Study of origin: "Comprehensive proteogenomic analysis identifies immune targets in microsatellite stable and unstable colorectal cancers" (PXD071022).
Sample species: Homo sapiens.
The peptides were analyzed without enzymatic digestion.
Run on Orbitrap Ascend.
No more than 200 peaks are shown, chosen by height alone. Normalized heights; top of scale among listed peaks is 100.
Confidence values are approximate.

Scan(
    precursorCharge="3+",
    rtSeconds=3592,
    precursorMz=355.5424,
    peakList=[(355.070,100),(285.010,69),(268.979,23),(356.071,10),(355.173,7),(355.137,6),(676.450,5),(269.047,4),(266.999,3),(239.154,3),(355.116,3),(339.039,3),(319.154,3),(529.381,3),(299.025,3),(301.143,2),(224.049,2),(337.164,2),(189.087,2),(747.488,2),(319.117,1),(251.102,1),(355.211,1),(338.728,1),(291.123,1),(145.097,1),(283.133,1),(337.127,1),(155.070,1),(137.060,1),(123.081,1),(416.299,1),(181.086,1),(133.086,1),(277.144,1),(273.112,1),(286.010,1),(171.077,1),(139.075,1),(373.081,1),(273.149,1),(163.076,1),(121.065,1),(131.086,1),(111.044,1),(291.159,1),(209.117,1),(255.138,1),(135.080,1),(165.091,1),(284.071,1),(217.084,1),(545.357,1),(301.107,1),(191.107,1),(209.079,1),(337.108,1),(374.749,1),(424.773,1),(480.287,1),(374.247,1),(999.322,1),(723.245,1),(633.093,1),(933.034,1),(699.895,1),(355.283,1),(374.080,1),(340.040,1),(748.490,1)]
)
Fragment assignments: 416.299 y3 | 529.381 y4 | 676.450 y5 | 338.728 y5 2+ | 747.488 y6 | 374.247 y6 2+ | 424.773 y7 2+ | 217.084 b2 | 480.287 y8-H2O 2+ | 189.087 a2 | 748.490 y6 13C
Best match: SETAFIRKL
Confidence: fairly confident
PTMs: none; Matched intensity: 5%; Bonds covered: 5 of 8; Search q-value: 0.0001; Protein match: Phenazine biosynthesis-like domain-containing protein (PBLD, P30039); Species: Homo sapiens; Observed mass: 1063.605 Da